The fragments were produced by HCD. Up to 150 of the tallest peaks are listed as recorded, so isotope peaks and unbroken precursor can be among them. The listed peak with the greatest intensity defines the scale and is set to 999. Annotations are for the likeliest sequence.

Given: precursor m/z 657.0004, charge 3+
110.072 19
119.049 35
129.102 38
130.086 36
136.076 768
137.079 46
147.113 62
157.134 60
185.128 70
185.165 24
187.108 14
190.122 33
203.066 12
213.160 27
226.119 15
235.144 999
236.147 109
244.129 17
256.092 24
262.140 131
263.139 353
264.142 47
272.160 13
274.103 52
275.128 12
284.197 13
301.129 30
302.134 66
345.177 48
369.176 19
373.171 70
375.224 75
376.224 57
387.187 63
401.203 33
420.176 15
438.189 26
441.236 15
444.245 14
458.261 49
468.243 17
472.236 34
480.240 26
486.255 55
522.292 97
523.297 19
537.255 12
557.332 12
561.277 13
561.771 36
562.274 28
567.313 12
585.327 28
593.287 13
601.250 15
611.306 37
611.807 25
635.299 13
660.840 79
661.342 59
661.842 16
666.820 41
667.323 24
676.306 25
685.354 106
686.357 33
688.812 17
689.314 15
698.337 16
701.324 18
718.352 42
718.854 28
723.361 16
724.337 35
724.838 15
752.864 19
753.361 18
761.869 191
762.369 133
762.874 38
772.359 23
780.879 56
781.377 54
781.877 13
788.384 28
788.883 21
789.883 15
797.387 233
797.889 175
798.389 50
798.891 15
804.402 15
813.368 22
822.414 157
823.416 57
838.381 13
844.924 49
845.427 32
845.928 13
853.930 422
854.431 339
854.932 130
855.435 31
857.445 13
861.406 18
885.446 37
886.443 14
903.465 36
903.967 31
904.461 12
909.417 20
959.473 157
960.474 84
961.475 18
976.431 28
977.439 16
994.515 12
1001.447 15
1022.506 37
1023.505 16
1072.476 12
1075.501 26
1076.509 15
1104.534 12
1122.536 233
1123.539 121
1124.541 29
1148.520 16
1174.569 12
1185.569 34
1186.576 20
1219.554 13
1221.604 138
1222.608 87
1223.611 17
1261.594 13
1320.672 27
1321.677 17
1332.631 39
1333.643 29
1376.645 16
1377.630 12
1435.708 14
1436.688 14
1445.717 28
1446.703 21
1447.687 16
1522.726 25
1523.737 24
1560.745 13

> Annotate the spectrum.
  147.113 y1
  262.140 y2
  375.224 y3
  522.292 y4
  685.354 y5
  822.414 y6
  959.473 y7
  480.240 y7++
  1122.536 y8
  561.771 y8++
  1221.604 y9
  611.306 y9++
  1320.672 y10
  660.840 y10++
  1435.708 y11
  718.352 y11++
  1522.726 y12
  761.869 y12++
  797.387 y13++
  853.930 y14++
  903.465 y15++
  263.139 b2
  1447.687 b12
  129.102 y1-H2O
  130.086 y1-NH3
  244.129 y2-H2O
  804.402 y6-H2O
  1104.534 y8-H2O
  752.864 y12-H2O++
  788.384 y13-H2O++
  844.924 y14-H2O++
  235.144 a2
  157.134 int(LA-CO)
  185.128 int(LA)
  185.165 int(VL-CO)
  203.066 int(SD)
  213.160 int(VL)
  256.092 int(ASD-H2O)
  272.160 int(LAS)
  274.103 int(ASD)
  284.197 int(VLA)
  301.129 int(YH)
  302.134 int(SDV)
  373.171 int(ASDV)
  387.187 int(LASD)
  401.203 int(SDVV)
  438.189 int(YHH)
  537.255 int(VYHH)
  601.250 int(YHHY)
  110.072 Imm-H
  136.076 Imm-Y
  137.079 Imm-Y isotope
  236.147 a2 isotope
  264.142 b2 isotope
  523.297 y4 isotope
  562.274 y8++ isotope
  611.807 y9++ isotope
  661.342 y10++ isotope
  661.842 y10++ 2nd isotope
  686.357 y5 isotope
  718.854 y11++ isotope
  753.361 y12-H2O++ isotope
  762.369 y12++ isotope
  762.874 y12++ 2nd isotope
  788.883 y13-H2O++ isotope
  797.889 y13++ isotope
  798.389 y13++ 2nd isotope
  798.891 y13++ 3rd isotope
  823.416 y6 isotope
  845.427 y14-H2O++ isotope
  845.928 y14-H2O++ 2nd isotope
  854.431 y14++ isotope
  854.932 y14++ 2nd isotope
  855.435 y14++ 3rd isotope
  903.967 y15++ isotope
  904.461 y15++ 2nd isotope
  960.474 y7 isotope
  961.475 y7 2nd isotope
  1123.539 y8 isotope
  1124.541 y8 2nd isotope
  1222.608 y9 isotope
  1223.611 y9 2nd isotope
  1321.677 y10 isotope
  1523.737 y12 isotope

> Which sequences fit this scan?
YVLASDVVYHHYFLDK
Confidence in the match: 99%

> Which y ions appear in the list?
y1, y2, y3, y4, y5, y6, y7, y8, y9, y10, y11, y12, y13, y14 and y15.

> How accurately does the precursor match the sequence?
The calculated m/z equals 657.0000; accordingly, the error equals +0.6 ppm.

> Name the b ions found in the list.
b2 and b12.